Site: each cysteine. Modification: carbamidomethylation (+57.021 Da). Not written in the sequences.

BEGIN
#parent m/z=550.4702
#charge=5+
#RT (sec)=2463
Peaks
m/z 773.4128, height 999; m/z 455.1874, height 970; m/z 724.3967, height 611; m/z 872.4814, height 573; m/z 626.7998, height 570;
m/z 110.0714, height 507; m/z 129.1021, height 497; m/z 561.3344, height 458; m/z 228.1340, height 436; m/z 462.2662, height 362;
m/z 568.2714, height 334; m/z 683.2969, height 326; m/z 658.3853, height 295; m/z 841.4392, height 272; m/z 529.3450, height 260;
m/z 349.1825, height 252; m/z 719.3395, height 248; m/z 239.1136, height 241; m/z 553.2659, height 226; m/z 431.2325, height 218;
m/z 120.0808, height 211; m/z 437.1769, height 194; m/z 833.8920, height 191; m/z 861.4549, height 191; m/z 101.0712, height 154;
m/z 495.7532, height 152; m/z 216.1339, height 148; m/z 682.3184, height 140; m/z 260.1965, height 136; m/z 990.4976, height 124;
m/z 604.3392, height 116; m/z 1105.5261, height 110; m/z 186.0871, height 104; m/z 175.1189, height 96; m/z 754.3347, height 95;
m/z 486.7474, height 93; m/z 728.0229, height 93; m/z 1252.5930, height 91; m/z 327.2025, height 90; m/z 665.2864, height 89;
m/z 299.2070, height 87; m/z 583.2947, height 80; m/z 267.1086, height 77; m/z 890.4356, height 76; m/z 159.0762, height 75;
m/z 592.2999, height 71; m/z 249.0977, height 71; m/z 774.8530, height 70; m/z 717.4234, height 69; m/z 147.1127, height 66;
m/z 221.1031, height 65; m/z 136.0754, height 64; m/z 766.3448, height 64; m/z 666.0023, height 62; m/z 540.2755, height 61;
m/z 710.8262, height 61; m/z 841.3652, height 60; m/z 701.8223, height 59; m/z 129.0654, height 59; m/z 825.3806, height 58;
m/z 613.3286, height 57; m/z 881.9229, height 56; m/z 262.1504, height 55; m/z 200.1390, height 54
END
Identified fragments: 175.12 = y1 +R, 262.15 = y2 +S, 349.18 = y3 +S, 462.27 = y4 +L, 561.33 = y5 +V, 724.40 = y6 +Y, 861.45 = y7 +H, 431.23 = y7²⁺, 990.50 = y8 +E, 495.75 = y8²⁺, 1105.53 = y9 +D, 553.27 = y9²⁺, 1252.59 = y10 +F, 626.80 = y10²⁺, 719.34 = y12²⁺ +GQ, 833.89 = y14²⁺ +TQ, 890.44 = y15²⁺ +I, 239.11 = b2 +HT, 455.19 = b4 +TD, 568.27 = b5 +L, 683.30 = b6 +D, 754.33 = b7 +A, 841.37 = b8 +S, 592.30 = b11²⁺ +KIT, 486.75 = y8-H2O²⁺, 682.32 = y11-NH3²⁺, 710.83 = y12-NH3²⁺, 774.85 = y13-NH3²⁺, 825.38 = y14-NH3²⁺, 881.92 = y15-NH3²⁺, 221.10 = b2-H2O, 437.18 = b4-H2O, 665.29 = b6-H2O, 583.29 = b11-H2O²⁺, 540.28 = a5, 159.08 = int(AS), 186.09 = int(QG), 216.13 = int(SK), 249.10 = int(EH-H2O), 267.11 = int(EH), 101.07 = imm(Q), 110.07 = imm(H), 120.08 = imm(F), 136.08 = imm(Y)
Best match: HTTDLDASKITQGQFDEHYVLSSR - secure
Elemental formula: C118H182N34O42 | Theoretical neutral mass: 2747.3151 Da | Precursor mass error: -0.2 ppm | Intensity explained: 66% | Backbone bonds with an ion: 20 of 23 | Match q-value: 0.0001 | Protein match: Creatine kinase S-type, mitochondrial (CKMT2, P17540) | Residues: 141-164 | Measured neutral mass: 2747.315 Da

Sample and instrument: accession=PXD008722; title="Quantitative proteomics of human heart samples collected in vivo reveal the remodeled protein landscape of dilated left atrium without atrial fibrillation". The analysed material came from Homo sapiens. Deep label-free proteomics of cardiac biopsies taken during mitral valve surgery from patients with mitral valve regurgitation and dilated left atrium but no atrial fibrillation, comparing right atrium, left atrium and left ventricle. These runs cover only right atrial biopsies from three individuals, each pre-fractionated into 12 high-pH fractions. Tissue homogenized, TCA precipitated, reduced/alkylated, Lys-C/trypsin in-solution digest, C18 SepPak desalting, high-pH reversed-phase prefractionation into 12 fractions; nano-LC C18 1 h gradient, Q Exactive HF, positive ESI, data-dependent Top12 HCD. Sample details: material: right atrium biopsy; clinical group: mitral valve regurgitation; fraction: 3. Cleavage enzyme: trypsin. The data were collected using HCD fragmentation.